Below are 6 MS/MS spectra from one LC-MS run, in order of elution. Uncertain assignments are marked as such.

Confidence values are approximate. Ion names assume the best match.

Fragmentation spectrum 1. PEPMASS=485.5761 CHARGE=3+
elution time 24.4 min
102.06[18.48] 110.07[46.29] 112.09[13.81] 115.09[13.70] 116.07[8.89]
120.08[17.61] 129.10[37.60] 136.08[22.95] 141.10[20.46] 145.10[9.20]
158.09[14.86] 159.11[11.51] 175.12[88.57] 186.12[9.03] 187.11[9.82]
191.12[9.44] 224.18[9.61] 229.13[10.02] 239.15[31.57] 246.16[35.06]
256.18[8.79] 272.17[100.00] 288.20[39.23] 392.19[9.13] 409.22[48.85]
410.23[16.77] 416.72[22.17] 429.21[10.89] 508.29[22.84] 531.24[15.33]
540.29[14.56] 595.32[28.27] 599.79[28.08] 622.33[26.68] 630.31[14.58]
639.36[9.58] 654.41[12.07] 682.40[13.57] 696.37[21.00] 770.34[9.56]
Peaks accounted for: y1 = 175.12, y2 = 246.16, y3 = 409.22, y4 = 508.29, y5 = 595.32, y6 = 696.37, b1 = 186.12, b4 = 531.24, b5 = 630.31, y1-NH3 = 158.09, y2-NH3 = 229.13, y3-NH3 = 392.19, imm(E) = 102.06, imm(R-NH3) = 112.09, imm(Y) = 136.08
Match: [Carbamidomethyl]-KTEDVETSVYAR
Reliability: 0.50
Close rivals: K[Carbamidomethyl]TEDVETSVYAR (confidence 0.10); KTE[Carbamidomethyl]DVETSVYAR (confidence 0.05); KTED[Carbamidomethyl]VETSVYAR (confidence 0.05)

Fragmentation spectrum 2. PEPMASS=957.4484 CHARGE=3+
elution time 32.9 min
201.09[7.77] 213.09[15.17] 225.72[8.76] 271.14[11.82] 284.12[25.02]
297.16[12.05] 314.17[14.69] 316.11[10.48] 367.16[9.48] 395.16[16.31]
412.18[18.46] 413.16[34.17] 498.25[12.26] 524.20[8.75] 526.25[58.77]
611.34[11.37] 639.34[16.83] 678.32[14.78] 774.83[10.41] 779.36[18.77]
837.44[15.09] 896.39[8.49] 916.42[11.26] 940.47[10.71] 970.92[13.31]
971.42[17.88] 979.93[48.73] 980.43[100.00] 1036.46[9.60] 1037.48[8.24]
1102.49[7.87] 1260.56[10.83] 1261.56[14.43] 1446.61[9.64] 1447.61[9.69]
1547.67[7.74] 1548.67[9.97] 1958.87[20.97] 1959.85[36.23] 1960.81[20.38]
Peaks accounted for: y8 = 678.32, y9 = 779.36, y10 = 916.42, y12 = 1102.49, y14 = 1260.56, y16 = 1446.61, y17 = 1547.67, y21 = 1958.87, y21 2+ = 979.93, y22 2+ = 1036.46, b3 = 271.14, y21-H2O 2+ = 970.92, y21-NH3 2+ = 971.42, internal PDA = 284.12, internal AQP = 297.16, internal AEL = 314.17, internal DAE = 316.11, internal AQPD = 412.18, internal PDAE = 413.16, internal PDAEL = 526.25, y21 2+ isotope = 980.43, y14 isotope = 1261.56, y16 isotope = 1447.61, y17 isotope = 1548.67
Match: AAQPDAELIPAQDTGEGTGEHTGSSGGTGR as its M+3 isotope
Reliability: 0.90

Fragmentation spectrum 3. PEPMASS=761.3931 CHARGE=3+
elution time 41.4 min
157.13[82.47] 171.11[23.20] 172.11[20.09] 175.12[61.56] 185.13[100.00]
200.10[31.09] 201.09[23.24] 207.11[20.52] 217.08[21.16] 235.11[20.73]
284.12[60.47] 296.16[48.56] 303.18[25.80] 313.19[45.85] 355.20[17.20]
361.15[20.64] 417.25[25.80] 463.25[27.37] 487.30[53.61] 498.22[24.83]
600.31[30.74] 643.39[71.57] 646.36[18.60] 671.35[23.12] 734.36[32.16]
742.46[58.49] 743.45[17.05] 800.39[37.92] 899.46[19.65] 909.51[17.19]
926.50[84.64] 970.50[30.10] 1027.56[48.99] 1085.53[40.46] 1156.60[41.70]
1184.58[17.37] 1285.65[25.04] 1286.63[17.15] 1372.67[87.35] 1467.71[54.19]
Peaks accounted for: y5 = 463.25, y6 = 600.31, y7 = 671.35, y8 = 800.39, y9 = 899.46, y10 = 970.50, y11 = 1085.53, y12 = 1184.58, y15 = 1467.71, y15 2+ = 734.36, b2 = 200.10, b3 = 313.19, b3-NH3 = 296.16, a2 = 172.11, internal PAD = 284.12, internal PADVD = 498.22
Match: QALASAGLTPADVDAVEAHGTGTK as its M+2 isotope
Reliability: 0.90

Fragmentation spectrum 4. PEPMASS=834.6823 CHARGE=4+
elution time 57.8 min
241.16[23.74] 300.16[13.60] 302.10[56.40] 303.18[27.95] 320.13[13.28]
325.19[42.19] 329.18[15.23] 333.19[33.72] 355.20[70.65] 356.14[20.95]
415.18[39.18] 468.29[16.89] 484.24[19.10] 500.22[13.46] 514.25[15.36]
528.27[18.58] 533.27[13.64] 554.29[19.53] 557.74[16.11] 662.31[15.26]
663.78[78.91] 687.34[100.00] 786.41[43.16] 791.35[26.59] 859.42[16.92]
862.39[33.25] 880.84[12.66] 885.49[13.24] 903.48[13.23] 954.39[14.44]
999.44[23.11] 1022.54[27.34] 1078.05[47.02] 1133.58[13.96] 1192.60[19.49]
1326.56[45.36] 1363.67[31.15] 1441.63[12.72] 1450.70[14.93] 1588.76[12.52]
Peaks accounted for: y3 = 333.19, y7 = 687.34, y8 = 786.41, y9 = 885.49, y10 = 1022.54, y13 = 1363.67, y14 = 1450.70, y14 3+ = 484.24, y20 2+ = 1078.05, y22 2+ = 1192.60, b5 = 514.25, y21-NH3 2+ = 1133.58, internal GEL = 300.16, internal DGE = 302.10, internal VTQ = 329.18, internal DGEL = 415.18
Match: LVDGELPQ[Deamidated]VTQPMLLLHSPEDHVVPAADSAR
Reliability: 0.50
Close rivals: LVDGELPQVTQPMLLLHSPEDHVVPAADSAR as its M+1 isotope (confidence 0.35); LVDGELPQVTQ[Deamidated]PMLLLHSPEDHVVPAADSAR (confidence 0.05)

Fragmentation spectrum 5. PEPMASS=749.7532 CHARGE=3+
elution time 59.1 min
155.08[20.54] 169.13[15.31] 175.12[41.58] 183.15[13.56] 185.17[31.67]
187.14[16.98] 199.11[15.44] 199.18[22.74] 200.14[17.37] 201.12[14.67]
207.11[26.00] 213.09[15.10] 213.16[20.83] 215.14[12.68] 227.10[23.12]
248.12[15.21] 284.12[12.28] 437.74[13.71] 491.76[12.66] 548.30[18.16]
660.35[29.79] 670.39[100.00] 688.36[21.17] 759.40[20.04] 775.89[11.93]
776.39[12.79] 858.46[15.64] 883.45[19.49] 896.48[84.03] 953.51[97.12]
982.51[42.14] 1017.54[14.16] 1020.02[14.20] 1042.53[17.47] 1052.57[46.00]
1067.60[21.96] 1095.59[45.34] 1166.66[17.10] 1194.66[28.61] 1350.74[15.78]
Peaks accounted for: y1 = 175.12, y6 = 670.39, y8 = 896.48, y9 = 953.51, y10 = 1052.57, y19 2+ = 1017.54, b2 = 213.16, b9 = 982.51, b9 2+ = 491.76, b10 = 1095.59, b10 2+ = 548.30, b11 = 1194.66, b13 = 1350.74, a2 = 185.17, a10 = 1067.60, a11 = 1166.66, internal GP = 155.08, internal PE-CO = 199.11, internal LS = 201.12, internal PE = 227.10, internal GPE = 284.12
Match: VLSGDRAPWLVVGPEPLVGER as its M+1 isotope
Reliability: 0.90

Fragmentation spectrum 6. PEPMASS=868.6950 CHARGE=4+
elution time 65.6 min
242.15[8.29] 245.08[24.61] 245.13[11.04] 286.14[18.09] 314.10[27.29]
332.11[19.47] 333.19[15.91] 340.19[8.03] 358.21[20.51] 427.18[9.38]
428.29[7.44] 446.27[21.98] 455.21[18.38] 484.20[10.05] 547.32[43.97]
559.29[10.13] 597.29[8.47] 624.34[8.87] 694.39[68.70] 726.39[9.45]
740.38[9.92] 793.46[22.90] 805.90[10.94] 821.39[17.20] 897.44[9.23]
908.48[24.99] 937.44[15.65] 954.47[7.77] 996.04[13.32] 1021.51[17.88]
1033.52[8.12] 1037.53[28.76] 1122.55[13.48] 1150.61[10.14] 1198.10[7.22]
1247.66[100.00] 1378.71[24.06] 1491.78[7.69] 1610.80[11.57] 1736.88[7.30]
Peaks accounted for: none made
Match: none found

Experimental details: The sample under study is from Streptomyces peucetius subsp. caesius. Biomass lysed in SDS buffer, chloroform-methanol precipitation, RapiGest, DTT/iodoacetamide, trypsin digestion, StageTip C18 desalting; nanoLC (HSS T3 C18) on Q Exactive HF, positive DDA, MaxQuant LFQ. The proteins had been digested by trypsin. Spectra were recorded on Q Exactive HF using HCD fragmentation.